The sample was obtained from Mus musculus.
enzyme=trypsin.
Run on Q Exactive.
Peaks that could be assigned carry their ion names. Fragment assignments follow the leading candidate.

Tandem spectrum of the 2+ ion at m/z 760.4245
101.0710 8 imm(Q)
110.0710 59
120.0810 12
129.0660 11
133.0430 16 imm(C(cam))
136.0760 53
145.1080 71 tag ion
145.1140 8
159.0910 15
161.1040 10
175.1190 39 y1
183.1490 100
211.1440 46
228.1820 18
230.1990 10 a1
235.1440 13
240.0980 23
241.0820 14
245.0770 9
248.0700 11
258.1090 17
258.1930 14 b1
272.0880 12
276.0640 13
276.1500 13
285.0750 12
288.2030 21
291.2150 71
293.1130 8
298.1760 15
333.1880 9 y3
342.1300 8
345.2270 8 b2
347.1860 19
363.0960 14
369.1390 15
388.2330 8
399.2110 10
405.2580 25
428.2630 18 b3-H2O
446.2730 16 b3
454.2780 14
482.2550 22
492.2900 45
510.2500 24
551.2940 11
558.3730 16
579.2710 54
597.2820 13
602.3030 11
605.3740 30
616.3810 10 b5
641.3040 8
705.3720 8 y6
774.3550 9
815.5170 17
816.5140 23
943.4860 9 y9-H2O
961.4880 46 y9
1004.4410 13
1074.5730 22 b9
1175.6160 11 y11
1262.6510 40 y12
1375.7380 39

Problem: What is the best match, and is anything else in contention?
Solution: [+144.1021]-LSTLGAQC[+57.0215]VIASR
Match probability: 0.99